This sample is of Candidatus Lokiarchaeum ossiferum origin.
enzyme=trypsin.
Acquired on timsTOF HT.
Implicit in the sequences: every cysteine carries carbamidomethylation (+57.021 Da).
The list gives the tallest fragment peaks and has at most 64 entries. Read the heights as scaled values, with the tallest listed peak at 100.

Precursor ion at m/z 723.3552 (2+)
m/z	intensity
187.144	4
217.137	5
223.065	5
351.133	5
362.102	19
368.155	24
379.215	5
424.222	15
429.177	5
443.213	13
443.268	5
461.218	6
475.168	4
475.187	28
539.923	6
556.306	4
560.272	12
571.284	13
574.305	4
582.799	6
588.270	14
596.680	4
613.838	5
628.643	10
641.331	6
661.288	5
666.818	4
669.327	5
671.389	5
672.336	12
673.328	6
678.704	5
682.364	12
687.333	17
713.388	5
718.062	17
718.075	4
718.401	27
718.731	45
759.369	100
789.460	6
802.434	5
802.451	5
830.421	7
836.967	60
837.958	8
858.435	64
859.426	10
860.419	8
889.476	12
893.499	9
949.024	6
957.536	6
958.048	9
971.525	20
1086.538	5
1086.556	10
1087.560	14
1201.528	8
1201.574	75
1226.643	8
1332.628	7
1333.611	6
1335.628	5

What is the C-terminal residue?
Lysine, i.e. K.

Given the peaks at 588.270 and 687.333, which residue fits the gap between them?
For a gap of 99.063, the match is valine (V), with residue mass 99.068.

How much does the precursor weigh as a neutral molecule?
Computed: 1444.696 Da. Method: (m/z − 1.00728) × 2.

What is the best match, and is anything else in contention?
* IMDDLVSTFYNK (confidence 0.99)

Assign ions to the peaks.
217.137 = a2; 362.102 = internal-MDD; 424.222 = y3; 443.213 = internal-DDLV; 475.187 = b4; 560.272 = a5; 571.284 = y4; 588.270 = b5; 666.818 = y11^2; 669.327 = b6-18; 672.336 = y5; 687.333 = b6; 759.369 = y6; 858.435 = y7; 971.525 = y8; 1086.538 = y9; 1201.574 = y10; 1332.628 = y11

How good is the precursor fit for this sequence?
theoretical_mz=723.3527; error=+3.5 ppm.

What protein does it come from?
RNA polymerase-associated protein RapA (NEF87_000478, A0ABY6HLL0), residues 675 to 686.